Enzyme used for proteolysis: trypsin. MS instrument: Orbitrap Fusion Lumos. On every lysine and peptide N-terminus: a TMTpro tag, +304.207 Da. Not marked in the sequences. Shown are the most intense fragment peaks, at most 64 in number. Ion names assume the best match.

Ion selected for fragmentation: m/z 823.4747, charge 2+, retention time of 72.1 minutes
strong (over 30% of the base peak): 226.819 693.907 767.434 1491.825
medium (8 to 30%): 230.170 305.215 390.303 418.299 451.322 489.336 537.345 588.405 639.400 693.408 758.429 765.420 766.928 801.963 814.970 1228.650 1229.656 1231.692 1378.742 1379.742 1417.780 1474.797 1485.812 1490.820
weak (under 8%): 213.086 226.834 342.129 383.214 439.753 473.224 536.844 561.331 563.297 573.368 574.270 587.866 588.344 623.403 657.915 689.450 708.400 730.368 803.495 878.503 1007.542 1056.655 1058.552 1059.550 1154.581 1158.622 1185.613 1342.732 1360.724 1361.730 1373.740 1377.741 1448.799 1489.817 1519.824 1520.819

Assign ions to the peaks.
b1 at 418.299 | a1 at 390.303 | b10++ at 693.408 | b2 at 489.336 | b3 at 588.405 | whole tag at 305.215 | y11 at 1228.650 | parent-NH3++ at 814.970 | b7++ at 536.844 | y9 at 1058.552 | b5 at 803.495 | y4 at 473.224 | y5 at 574.270 | b4 at 689.450 | y6 at 730.368

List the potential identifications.
IAVTNLRTPDEI, firm, 99%

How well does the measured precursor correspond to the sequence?
Calculated m/z 823.4758 implies an error of -1.4 ppm.

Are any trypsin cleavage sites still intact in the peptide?
Yes; the enzyme missed 1, after R7.